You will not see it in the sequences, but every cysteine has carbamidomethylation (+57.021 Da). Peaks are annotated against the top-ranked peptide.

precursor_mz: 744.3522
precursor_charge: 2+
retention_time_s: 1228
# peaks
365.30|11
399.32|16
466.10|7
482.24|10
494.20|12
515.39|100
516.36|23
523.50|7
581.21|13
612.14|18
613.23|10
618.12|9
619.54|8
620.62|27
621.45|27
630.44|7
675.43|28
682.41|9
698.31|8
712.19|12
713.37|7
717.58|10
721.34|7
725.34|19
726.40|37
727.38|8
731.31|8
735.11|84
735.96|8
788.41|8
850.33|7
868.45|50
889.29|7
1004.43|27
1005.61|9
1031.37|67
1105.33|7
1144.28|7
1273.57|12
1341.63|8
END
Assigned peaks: 365.30 is y3 +AM[Oxidation]K, 494.20 is y4 +E, 581.21 is y5 +S, 682.41 is y6 +T, 868.45 is y8 +EG, 1031.37 is y9 +Y, 1273.57 is y11 +EI, 620.62 is b5, 1341.63 is b12, 850.33 is y8-H2O, 731.31 is b6-H2O, 788.41 is b7-H2O, 889.29 is b8-H2O, 735.11 is p-H2O++
Proposed sequence: ITEIYEGTSEAM[Oxidation]K (99%)
PTMs: oxidation on M12
Calculated mass: 1486.6861 Da
Bond coverage: 8 of 12
Taxon: Anaerotignum neopropionicum
Neutral mass: 1486.690 Da

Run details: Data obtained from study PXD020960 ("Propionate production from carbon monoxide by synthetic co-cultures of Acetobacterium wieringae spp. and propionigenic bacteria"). The study covers Acetobacterium wieringae and Anaerotignum neopropionicum DSM 3847. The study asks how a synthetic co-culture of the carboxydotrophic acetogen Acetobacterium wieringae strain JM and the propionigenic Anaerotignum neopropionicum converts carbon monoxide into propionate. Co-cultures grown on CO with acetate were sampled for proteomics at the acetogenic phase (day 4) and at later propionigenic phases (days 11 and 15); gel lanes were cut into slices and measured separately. Experimental condition: strain: Acetobacterium wieringae strain JM + Anaerotignum neopropionicum DSM 3847; material: cell pellet; treatment: carbon monoxide with 20 mM acetate; medium: basal medium with 1 mM formate, 0.1 g/L yeast extract, 20 mM acetate, CO/N2/CO2 (50:30:20) headspace; time: day 15; extract: SDS lysate, in-gel trypsin digest; fraction: gel slice 3. The protease used was trypsin. For these measurements the instrument was LTQ Orbitrap and fragmentation was done by CID. The fragment scans are low resolution (about ±0.5 m/z).